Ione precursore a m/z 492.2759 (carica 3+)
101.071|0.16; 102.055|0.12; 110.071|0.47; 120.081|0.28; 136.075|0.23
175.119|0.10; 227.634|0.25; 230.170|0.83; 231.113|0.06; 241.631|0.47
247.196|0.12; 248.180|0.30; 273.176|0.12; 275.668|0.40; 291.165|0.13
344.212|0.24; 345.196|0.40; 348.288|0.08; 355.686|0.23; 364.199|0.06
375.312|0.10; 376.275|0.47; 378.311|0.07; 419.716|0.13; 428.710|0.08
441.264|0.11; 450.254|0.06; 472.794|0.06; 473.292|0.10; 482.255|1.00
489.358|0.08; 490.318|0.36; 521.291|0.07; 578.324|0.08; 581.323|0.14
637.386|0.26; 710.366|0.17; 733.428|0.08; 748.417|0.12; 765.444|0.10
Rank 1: [+229.1629]-N[+0.9840]HVEQFNK[+229.1629]
Estimated confidence: high
Precursor error: +5.2 ppm | Bonds covered: 7 of 7 | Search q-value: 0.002 | Measured neutral mass: 1473.806 Da
Marked peaks:
- 101.071: immonium Q
- 102.055: immonium E
- 110.071: immonium H
- 120.081: immonium F
- 230.170: cleaved tag
- 241.631: b2 2+
- 291.165: b3 2+
- 345.196: b1
- 355.686: b4 2+
- 376.275: y1
- 419.716: b5 2+
- 473.292: y2-NH3
- 482.255: b2
- 490.318: y2
- 581.323: b3
- 637.386: y3
- 710.366: b4
- 748.417: y4-NH3
- 765.444: y4

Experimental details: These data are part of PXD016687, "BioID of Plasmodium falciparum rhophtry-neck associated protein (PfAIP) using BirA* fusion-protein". The sample was obtained from Plasmodium falciparum. Recorded for this sample: material: schizont-infected erythrocytes; genotype: PfAIP-2xFKBP-GFP with mCherry-FRB-BirA* ligase; extract: streptavidin enrichment of biotinylated proteins; method: TMT labelling, nanoLC-MS/MS Q Exactive Plus, positive DDA; mixed samples: rapalog-treated and untreated. Digestion was done with trypsin.